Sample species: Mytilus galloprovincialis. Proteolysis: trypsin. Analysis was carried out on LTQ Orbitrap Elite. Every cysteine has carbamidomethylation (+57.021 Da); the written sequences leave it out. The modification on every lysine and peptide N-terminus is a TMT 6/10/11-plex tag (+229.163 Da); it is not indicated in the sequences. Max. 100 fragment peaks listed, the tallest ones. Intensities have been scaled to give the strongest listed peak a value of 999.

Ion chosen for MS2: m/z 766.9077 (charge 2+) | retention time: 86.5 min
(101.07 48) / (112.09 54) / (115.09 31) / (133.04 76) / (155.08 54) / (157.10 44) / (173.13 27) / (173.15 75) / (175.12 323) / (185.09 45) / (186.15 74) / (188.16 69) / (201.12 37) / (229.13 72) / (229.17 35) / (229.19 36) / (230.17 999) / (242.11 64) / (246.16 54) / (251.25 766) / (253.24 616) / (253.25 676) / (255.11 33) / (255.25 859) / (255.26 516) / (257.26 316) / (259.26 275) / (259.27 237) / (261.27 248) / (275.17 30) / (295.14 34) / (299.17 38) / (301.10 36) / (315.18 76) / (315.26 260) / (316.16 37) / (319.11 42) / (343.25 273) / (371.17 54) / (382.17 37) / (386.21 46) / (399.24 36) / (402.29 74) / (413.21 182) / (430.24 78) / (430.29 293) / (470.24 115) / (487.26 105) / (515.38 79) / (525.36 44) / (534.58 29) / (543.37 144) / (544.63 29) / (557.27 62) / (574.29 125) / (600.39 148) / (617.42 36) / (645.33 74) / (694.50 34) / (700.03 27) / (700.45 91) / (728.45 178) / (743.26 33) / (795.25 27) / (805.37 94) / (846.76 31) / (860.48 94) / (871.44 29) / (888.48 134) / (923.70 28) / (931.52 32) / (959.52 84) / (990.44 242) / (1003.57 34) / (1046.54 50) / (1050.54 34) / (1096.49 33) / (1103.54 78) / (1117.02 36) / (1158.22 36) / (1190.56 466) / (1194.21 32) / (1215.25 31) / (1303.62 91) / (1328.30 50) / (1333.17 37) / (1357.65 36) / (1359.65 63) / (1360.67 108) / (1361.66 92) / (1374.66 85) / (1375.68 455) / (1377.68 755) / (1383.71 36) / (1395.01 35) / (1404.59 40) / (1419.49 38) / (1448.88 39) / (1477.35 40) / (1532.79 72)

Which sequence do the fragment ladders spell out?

With a charge of 2+, the precursor at m/z 766.9077 amounts to 1531.801 Da as a neutral molecule.

y ladder as read from the C-terminus, with water plus a proton (19.018) as the base:
y1 175.12: +156.10 = R
y2 246.16: +71.04 = A
y4 430.24: +184.08 = a gap (could be P + S, in either order)
y5 487.26: +57.02 = G
y6 574.29: +87.03 = S
y7 645.33: +71.04 = A
y8 805.37: +160.04 = C(+57.02)
y10 990.44: +185.07 = a gap (could be A + N, or G + Q, in either order)
y12 1190.56: +200.12 = a gap (could be L/I + S, or T + V, in either order)
The gap from the last y ion to the whole peptide (MH+) is 342.25, which corresponds to L/I with the terminal +229.16

The b series goes from the N-terminus, and its starting value is a proton (1.007):
b1 343.25: +342.24 = L/I with the terminal +229.16
b2 430.29: +87.04 = S
b3 543.37: +113.08 = L/I
b4 600.39: +57.02 = G
b5 728.45: +128.06 = Q
b6 888.48: +160.03 = C(+57.02)
b7 959.52: +71.04 = A
b8 1046.54: +87.02 = S

Result: LSLGQCASG[gap 184.08]AR, incomplete where a mass is shown. Each L may be isoleucine.

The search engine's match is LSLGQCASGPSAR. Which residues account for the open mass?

- PS: calculated 184.085, observed 184.08
The whole peptide comes to 1531.798 Da, against 1531.801 measured.

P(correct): 99%
Peaks accounted for: intact tag (230.17), y12 (1190.56), y1 (175.12), b2 (430.29), b1 (343.25), a1 (315.26), y10 (990.44), y4-NH3 (413.21), b5 (728.45), b4 (600.39), b3 (543.37), b6 (888.48), y6 (574.29), y5-NH3 (470.24), y5 (487.26), y8 (805.37), a6 (860.48), a5 (700.45), b7 (959.52), a3 (515.38), y4 (430.24), C(cam) immonium (133.04), y3-H2O (315.18), y7 (645.33), a2 (402.29), y2-NH3 (229.13), int. SGP (242.11), y6-NH3 (557.27), y2 (246.16), R-NH3 immonium (112.09), b8 (1046.54), Q immonium (101.07), int. SLGQ (386.21), b3-H2O (525.36), int. CAS (319.11), int. LGQ (299.17), y3-NH3 (316.16), int. CAS-H2O (301.10), a7 (931.52)